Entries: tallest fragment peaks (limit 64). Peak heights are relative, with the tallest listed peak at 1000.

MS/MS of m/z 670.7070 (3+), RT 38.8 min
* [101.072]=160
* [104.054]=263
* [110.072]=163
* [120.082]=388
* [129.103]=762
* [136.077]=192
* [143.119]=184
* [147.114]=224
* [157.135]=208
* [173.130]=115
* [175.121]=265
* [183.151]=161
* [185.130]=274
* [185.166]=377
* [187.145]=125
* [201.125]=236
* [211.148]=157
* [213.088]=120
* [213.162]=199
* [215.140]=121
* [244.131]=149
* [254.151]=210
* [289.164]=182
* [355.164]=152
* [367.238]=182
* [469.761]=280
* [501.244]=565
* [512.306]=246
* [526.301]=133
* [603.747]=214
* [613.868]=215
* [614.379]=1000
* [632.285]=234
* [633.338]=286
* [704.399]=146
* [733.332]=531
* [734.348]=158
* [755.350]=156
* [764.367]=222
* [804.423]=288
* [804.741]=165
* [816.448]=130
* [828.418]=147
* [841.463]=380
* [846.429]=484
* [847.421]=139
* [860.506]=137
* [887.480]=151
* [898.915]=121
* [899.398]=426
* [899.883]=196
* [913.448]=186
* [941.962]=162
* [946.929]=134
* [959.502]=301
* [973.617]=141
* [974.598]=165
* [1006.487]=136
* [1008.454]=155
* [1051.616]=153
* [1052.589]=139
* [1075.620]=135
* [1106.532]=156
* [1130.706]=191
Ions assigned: 175.121 = y1 +R | 289.164 = y2 +N | 501.244 = y4 +PD | 632.285 = y5 +M | 733.332 = y6 +T | 846.429 = y7 +L | 959.502 = y8 +L | 185.130 = b2 +IA | 841.463 = b7 | 469.761 = b8(2+) +P | 526.301 = b9(2+) +L | 828.418 = y7-H2O | 633.338 = y11-H2O(2+) | 157.135 = a2 | 104.054 = imm. M
Sequences that fit:
* IAVEKWNPLLLTMPDNR (confidence 0.99)
Formula: C91H148N24O25S
Monoisotopic mass: 2009.0768 Da
Error: +11.1 ppm
Intensity explained: 30%
Cleavages seen: 10 of 16
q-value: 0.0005
Neutral mass: 2009.099 Da

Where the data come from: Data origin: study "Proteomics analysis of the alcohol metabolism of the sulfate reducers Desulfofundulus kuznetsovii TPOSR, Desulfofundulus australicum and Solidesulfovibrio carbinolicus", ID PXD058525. Recorded for this sample: material: cells; genotype: wild type; treatment: electron donor: methanol; dose: 20 mM; medium: sulfate basal medium with cobalt and vitamin B12; time: mid-exponential phase. Digestion protease: trypsin. Instrument: Orbitrap Exploris 480 (fragmentation by HCD).